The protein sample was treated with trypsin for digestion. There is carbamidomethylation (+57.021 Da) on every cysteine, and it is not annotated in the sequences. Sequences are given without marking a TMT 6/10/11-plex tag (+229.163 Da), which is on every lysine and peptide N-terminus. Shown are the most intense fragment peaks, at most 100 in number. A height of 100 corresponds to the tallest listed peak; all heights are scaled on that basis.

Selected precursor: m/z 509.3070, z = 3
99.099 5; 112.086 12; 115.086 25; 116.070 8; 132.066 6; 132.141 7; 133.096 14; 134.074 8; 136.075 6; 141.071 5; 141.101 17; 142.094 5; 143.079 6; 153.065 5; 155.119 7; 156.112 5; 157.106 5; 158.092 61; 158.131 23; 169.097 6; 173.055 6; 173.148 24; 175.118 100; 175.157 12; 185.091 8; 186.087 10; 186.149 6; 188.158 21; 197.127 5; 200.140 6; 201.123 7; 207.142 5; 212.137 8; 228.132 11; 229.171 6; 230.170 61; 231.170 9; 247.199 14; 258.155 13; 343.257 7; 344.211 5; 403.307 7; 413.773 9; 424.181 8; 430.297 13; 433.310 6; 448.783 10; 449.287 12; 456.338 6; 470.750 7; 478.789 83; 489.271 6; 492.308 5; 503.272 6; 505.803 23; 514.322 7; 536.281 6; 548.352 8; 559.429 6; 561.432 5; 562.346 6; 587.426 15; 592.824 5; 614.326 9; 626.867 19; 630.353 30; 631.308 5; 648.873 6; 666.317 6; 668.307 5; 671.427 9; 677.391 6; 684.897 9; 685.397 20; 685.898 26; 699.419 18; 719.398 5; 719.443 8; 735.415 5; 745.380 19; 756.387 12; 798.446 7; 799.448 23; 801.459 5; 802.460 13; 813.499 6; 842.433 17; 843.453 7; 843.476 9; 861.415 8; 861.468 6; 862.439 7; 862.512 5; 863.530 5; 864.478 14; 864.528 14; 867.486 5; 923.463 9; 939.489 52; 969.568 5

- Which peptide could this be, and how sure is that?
  KPPDNIEVR
Reliability: 0.99

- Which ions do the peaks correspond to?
  m/z 175.118: y1 +R
m/z 630.353: y5
m/z 745.380: y6 +D
m/z 842.433: y7 +P
m/z 939.489: y8 +P
m/z 587.426: b1 +K
m/z 448.783: b4(2+) +PPD
m/z 505.803: b5(2+) +N
m/z 562.346: b6(2+) +I
m/z 626.867: b7(2+) +E
m/z 157.106: y1-H2O
m/z 158.092: y1-NH3
m/z 559.429: a1
m/z 424.181: int(PPDN)
m/z 112.086: R-NH3 immonium
m/z 230.170: cleaved tag

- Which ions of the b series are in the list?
  b1, b4, b5, b6 and b7.

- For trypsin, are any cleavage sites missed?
  No site was missed.

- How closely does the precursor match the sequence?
  Calculation gives m/z 509.3083, hence an error of -2.5 ppm.